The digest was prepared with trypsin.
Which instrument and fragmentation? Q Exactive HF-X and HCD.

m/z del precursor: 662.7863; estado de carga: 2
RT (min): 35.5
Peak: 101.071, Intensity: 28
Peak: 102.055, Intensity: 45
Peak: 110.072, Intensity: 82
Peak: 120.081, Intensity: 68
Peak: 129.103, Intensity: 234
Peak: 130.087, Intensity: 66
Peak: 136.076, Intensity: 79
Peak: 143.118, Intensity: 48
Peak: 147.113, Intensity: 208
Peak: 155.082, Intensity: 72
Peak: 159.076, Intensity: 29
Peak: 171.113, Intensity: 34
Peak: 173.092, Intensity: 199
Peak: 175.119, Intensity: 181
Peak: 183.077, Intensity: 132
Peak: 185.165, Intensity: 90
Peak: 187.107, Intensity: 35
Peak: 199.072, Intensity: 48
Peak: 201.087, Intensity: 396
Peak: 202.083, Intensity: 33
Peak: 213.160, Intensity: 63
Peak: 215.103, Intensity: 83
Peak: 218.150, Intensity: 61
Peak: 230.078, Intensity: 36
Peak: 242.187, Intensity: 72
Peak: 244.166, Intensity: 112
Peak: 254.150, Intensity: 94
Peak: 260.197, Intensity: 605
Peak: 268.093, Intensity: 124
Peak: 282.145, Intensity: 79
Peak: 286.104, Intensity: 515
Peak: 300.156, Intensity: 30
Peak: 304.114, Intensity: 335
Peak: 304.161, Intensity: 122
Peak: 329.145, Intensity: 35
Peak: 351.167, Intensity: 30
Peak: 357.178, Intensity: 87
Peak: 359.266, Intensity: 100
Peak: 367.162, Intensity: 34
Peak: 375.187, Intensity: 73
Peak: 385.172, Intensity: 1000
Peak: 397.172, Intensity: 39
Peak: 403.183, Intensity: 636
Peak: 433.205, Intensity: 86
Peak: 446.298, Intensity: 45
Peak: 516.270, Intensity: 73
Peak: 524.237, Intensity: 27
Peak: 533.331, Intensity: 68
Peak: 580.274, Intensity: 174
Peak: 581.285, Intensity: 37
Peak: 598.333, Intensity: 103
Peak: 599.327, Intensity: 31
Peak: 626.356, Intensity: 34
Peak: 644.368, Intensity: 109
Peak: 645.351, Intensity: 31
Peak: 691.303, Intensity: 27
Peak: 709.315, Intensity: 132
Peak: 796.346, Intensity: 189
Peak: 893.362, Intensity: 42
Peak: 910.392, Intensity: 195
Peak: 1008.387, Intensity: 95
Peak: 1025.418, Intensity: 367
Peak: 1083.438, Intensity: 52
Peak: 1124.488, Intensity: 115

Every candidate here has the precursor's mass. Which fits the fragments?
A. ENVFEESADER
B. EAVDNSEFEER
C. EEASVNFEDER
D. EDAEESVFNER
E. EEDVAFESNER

B. For the b and y ions, the match counts are 2 for A, 11 for B, 2 for C, 2 for D and 3 for E.

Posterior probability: 0.99
Ions assigned: 102.055 -> a1, 120.081 -> imm(F), 173.092 -> a2, 175.119 -> y1, 183.077 -> b2-H2O, 201.087 -> b2, 282.145 -> b3-H2O, 300.156 -> b3, 304.161 -> y2, 329.145 -> internal VDN, 397.172 -> b4-H2O, 433.205 -> y3, 580.274 -> y4, 691.303 -> y5-H2O, 709.315 -> y5, 796.346 -> y6, 893.362 -> y7-NH3, 910.392 -> y7, 1008.387 -> y8-NH3, 1025.418 -> y8, 1124.488 -> y9